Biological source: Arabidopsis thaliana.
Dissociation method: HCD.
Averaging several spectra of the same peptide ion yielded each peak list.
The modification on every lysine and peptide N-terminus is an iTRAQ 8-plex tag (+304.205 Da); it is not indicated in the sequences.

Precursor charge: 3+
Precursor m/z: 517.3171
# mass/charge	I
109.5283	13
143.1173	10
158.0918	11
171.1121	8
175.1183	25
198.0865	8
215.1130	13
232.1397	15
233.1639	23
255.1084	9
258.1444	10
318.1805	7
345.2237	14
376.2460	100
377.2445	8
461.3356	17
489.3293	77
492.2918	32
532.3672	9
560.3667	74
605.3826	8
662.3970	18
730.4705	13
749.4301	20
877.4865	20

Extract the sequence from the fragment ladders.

The precursor ion (m/z 517.3171, charge 3+) has a neutral mass of 1548.929 Da.

Reading the y ions from the C-terminus, with water plus a proton (19.018) as the start:
y1 175.1183: +156.1005 = R
y2 232.1397: +57.0214 = G
y3 345.2237: +113.0840 = L/I
y4 492.2918: +147.0681 = F
y5 605.3826: +113.0908 = L/I
y6 662.3970: +57.0144 = G
y7 749.4301: +87.0331 = S
y? 877.4865: +128.0564 = maybe Q, or A + G; order not shown
Going from the last y ion to the whole peptide (MH+): 672.45 = a gap, left open

b-ion series, N-terminus onward, starting at 1.007 (a proton):
b1 376.2460: +375.2387 = A with the terminal +304.21
b2 489.3293: +113.0833 = L/I
b3 560.3667: +71.0374 = A
b5 730.4705: +170.1038 = maybe A + V, or G + L/I; order not shown

Across the two ladders, b 560.3667 to the complement of y 877.4865: 113.09 = L/I
Across the two ladders, b 730.4705 to the complement of y 877.4865: 57.01 = G
Across the two ladders, b 730.4705 to the complement of y 749.4301: 71.04 = A

The peptide matched here is ALALGASGIFIGR; its mass is calculated as 1548.929 Da. The ladders do not distinguish L from I.

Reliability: high, 99%
Identified fragments:
- b1+, 376.25
- b2+, 489.33
- b3+, 560.37
- y4+, 492.29
- y1+, 175.12
- y7+, 749.43
- y9+, 877.49
- y6+, 662.40
- a2+, 461.34
- y2+, 232.14
- y3+, 345.22
- b5+, 730.47
- y2-NH3+, 215.11
- y1-NH3+, 158.09
- LG-CO internal, 143.12
- SGI internal, 258.14
- LG internal, 171.11
- b1+ isotope, 377.24
- y5+, 605.38
- GIF internal, 318.18